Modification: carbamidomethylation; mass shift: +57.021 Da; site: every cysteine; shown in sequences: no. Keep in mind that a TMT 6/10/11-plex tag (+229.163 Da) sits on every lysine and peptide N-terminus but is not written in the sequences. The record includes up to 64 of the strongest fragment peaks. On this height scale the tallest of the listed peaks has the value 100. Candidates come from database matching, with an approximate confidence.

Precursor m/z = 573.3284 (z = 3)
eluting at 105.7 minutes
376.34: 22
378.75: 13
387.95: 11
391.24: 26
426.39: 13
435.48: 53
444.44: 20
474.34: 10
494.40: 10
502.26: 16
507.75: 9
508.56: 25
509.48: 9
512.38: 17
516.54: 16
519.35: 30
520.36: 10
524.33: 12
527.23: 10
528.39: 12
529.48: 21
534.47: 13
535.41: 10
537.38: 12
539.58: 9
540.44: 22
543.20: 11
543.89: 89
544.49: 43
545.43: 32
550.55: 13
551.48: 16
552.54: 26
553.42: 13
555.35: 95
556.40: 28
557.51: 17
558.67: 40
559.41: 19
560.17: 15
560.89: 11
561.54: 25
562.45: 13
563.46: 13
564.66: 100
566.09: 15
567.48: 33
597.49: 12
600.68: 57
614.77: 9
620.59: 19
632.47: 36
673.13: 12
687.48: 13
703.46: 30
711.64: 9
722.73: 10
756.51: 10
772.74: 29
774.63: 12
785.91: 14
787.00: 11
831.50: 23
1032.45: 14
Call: GSVTISLQALQDTR (0.99)
PTMs: only the fixed ones
Elemental formula: C70[13C]4H129N20[15N]O25
Theoretical neutral mass: 1716.9573 Da
Precursor error: +3.5 ppm
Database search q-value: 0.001
Protein match: Leucyl-cystinyl aminopeptidase (Lnpep, Q8C129)
Position in protein: 192-205
Organism: Mus musculus
Precursor neutral mass: 1716.963 Da
Order not fixed by the main ion series: G1-S2, V3-I5, S6-L7, D12-T13
What each peak is: 391.24 y3; 519.35 y4; 632.47 y5; 703.46 y6; 831.50 y7; 516.54 y9^2+; 673.13 y12^2+; 687.48 b5; 444.44 b7^2+; 508.56 b8^2+; 543.89 b9^2+; 600.68 b10^2+; 772.74 b13^2+; 502.26 y4-NH3; 756.51 b6-H2O; 435.48 b7-H2O^2+; 567.48 parent-H2O^3+; 520.36 y4 isotope

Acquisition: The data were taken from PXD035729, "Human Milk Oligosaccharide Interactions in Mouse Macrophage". In terms of species, the sample is from Mus musculus. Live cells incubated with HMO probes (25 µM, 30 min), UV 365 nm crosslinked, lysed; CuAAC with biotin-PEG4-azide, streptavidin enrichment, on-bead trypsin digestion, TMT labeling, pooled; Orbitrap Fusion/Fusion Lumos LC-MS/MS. Sample conditions: strain: RAW 264.7; material: macrophage cells; extract: streptavidin enrichment of probe-crosslinked proteins. Proteins were digested with trypsin. MS/MS fragmentation: CID. Fragment m/z values are accurate only to about 0.5.